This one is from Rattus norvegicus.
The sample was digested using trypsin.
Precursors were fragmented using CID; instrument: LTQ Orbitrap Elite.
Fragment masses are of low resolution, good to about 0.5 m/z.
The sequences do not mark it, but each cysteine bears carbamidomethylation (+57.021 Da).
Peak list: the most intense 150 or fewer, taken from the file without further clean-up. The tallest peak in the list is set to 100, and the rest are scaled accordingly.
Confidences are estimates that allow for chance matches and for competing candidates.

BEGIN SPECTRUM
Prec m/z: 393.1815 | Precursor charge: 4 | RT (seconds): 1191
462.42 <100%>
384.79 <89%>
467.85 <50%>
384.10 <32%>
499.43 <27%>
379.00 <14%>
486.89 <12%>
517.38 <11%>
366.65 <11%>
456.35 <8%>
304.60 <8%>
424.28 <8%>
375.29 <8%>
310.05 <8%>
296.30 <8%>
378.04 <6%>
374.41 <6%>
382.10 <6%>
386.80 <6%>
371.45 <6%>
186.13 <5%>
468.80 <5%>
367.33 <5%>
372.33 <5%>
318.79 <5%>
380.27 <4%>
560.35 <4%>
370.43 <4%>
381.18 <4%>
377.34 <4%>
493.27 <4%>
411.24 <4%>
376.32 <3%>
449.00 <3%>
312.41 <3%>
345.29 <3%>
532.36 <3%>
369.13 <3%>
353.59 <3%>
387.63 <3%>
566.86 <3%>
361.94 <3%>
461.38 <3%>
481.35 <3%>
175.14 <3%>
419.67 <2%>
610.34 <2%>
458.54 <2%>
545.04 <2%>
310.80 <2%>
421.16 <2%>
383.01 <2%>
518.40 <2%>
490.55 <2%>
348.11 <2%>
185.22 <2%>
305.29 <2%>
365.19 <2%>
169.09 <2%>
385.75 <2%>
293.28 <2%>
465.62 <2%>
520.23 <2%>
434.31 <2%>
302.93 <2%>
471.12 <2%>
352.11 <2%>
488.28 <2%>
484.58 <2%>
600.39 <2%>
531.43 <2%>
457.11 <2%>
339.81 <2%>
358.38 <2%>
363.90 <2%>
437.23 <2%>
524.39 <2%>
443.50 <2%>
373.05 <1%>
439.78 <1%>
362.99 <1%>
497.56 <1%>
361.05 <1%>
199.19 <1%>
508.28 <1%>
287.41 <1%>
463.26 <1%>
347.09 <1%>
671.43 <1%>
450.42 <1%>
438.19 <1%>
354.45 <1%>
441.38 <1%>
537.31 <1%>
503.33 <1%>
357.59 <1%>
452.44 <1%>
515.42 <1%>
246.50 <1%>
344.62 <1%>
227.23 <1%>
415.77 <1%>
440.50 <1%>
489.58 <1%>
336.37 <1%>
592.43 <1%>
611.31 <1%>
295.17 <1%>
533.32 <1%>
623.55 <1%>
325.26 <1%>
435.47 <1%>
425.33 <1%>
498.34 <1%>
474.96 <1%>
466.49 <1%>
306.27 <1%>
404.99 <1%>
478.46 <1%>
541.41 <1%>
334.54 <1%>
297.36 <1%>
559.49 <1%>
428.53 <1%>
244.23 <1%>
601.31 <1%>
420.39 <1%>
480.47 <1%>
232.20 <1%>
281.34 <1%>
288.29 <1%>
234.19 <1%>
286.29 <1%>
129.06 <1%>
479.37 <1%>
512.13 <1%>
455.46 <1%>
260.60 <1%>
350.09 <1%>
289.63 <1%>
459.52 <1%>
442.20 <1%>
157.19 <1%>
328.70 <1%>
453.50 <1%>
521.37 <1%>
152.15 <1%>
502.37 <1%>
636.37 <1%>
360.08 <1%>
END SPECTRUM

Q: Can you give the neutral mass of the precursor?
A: 1568.697 Da [(m/z − 1.00728) × 4].

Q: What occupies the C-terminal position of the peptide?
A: Arginine [R].

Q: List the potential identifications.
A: GQDHVVSDFSEHGR [secure]

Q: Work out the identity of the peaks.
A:
462.42,y_12+++
467.85,y_8++
517.38,y_9++
366.65,y_6++
456.35,y_12-H2O+++
424.28,y_7++
186.13,b_2
369.13,y_3
175.14,y_1

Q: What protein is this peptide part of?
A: Delta-1-pyrroline-5-carboxylate synthase (Aldh18a1, A0A8I6AAN3), residues 766 to 779.

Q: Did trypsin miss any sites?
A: Zero missed sites.

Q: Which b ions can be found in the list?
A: b2.

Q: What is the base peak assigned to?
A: That peak, m/z 462.42, is y_12+++: the last 12 residues (DHVVSDFSEHGR), charge 3+.